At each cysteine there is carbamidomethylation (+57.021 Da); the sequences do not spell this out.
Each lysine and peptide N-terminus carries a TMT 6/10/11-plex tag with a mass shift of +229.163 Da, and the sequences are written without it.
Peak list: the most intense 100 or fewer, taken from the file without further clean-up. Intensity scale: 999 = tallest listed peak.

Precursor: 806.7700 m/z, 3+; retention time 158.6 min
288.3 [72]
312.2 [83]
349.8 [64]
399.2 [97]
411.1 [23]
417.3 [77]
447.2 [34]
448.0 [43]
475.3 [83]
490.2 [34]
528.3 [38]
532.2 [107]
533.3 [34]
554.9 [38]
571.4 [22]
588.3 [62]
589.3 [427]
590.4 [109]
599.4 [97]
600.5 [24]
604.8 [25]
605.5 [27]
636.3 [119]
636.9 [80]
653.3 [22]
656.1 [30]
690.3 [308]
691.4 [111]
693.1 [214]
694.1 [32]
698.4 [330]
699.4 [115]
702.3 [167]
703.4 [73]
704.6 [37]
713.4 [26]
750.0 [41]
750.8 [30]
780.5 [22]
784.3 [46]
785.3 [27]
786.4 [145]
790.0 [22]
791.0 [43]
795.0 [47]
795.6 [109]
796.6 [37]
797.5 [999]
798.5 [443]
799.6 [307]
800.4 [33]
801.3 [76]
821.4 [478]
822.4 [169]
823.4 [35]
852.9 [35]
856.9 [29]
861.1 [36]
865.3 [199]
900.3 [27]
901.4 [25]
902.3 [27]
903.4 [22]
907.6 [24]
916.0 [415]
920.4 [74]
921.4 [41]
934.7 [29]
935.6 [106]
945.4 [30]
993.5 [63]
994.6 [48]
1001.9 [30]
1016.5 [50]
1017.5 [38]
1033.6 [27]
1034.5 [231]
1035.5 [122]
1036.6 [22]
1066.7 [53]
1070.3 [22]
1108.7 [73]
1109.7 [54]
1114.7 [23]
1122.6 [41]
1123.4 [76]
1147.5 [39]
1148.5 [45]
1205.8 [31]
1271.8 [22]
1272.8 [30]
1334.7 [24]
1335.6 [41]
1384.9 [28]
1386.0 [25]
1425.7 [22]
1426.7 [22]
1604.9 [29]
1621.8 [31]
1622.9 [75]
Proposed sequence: GLQAVVPVDYLNVMTGDELR (prob. 0.99)
Monoisotopic mass: 2417.2827 Da; Error: +2.2 ppm; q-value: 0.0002; Source protein: HECT E3 ubiquitin ligase (PAPYR_11101, A0ABQ8U8Q8); Location: 3432-3451; Species: Paratrimastix pyriformis; Measured neutral mass: 2417.288 Da; Order not shown by the fragments: G1-Q3, P7-V8
Peak identities:
288.3  y2
399.2  y3-H2O or b6²⁺
417.3  y3
528.3  b3
532.2  y4
533.3  y4 iso1
589.3  y5
590.4  y5 iso1
599.4  b4
600.5  b4 iso1
636.3  b10²⁺
690.3  y6
691.4  y6 iso1
693.1  b11²⁺
698.4  b5
699.4  b5 iso1
713.4  y12²⁺
750.0  b12²⁺
780.5  b6-NH3
797.5  b6
798.5  b6 iso1
821.4  y7
822.4  y7 iso1
865.3  b14²⁺
916.0  b15²⁺
920.4  y8
921.4  y8 iso1
993.5  b8
994.6  b8 iso1
1016.5  y9-H2O
1034.5  y9
1035.5  y9 iso1
1108.7  b9
1109.7  b9 iso1
1122.6  b19²⁺
1147.5  y10
1271.8  b10
1384.9  b11
1386.0  b11 iso1
1425.7  y12
1426.7  y12 iso1
1621.8  y14

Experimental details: The origin of the sample is Paratrimastix pyriformis. Experimental condition: material: cells; tmt channels: differential centrifugation subcellular fractions (LOPIT). The peptides result from digestion with trypsin. Fragmentation was carried out by CID, with Orbitrap Fusion as the instrument. MS2 resolution: low (0.5 m/z tolerance).